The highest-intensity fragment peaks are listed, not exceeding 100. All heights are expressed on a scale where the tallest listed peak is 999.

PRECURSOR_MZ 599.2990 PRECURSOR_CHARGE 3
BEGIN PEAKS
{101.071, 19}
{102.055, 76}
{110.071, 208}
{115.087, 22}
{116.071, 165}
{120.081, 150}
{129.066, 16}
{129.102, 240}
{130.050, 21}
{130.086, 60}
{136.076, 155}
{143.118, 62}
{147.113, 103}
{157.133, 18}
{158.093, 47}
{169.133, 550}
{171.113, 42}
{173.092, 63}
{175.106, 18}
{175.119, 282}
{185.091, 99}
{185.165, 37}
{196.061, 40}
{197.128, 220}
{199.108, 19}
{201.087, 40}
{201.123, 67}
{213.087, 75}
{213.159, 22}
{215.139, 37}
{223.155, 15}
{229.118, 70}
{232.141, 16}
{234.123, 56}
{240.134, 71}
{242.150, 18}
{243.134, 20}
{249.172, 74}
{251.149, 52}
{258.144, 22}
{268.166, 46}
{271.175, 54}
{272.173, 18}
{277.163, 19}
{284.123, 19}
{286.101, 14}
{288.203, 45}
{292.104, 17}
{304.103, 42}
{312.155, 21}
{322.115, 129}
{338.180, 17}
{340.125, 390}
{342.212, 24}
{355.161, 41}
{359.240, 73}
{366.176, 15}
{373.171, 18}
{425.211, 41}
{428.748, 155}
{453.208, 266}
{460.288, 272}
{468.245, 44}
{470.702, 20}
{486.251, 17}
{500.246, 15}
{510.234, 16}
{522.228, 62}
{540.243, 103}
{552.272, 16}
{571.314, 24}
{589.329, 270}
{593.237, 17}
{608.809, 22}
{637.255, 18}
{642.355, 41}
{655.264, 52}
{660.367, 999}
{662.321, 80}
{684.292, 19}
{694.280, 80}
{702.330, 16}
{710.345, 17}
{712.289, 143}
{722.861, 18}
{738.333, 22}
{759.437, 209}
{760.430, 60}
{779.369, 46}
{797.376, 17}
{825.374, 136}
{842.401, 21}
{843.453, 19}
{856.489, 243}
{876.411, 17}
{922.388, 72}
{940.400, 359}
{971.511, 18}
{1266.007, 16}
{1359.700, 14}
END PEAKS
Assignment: DSHLSN[Deamidated]GLDPVAETAIR
Probability correct: 99%
Modified residues: deamidation on N6 | Matched intensity: 75% | Backbone bonds with an ion: 14 of 16 | Residues whose order the peaks leave open: D1-H3
Fragment assignments:
  102.055 imm(E)
  110.071 imm(H)
  143.118 int. GL-CO
  158.093 y_1-NH3
  169.133 int. PV-CO
  171.113 int. GL
  173.092 int. TA
  175.119 y_1
  185.091 int. DP-CO
  197.128 int. PV
  201.087 int. AE
  201.123 int. LS
  213.087 int. DP
  223.155 int. HL-CO
  229.118 int. LD
  251.149 int. HL
  268.166 int. PVA
  271.175 y_2-NH3
  288.203 y_2
  312.155 int. DPV
  322.115 b_3-H2O
  338.180 int. SHL
  340.125 b_3
  342.212 y_3-NH3
  359.240 y_3
  373.171 int. LSN[Deamidated]G
  425.211 a_4
  428.748 y_8++
  453.208 b_4
  460.288 y_4
  470.702 b_9++
  522.228 b_5-H2O
  540.243 b_5
  571.314 y_11++
  589.329 y_5
  637.255 b_6-H2O
  642.355 y_6-H2O
  655.264 b_6
  660.367 y_6
  684.292 a_7
  694.280 b_7-H2O
  712.289 b_7
  759.437 y_7
  797.376 a_8
  825.374 b_8
  856.489 y_8
  922.388 b_9-H2O
  940.400 b_9
  971.511 y_9

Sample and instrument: This one is from Homo sapiens. Experimental condition: run type: fraction series; material: post-mortem brain tissue; clinical group: dementia; fraction: ERLIC fraction 12. Digestion: trypsin. How were the ions fragmented? By HCD.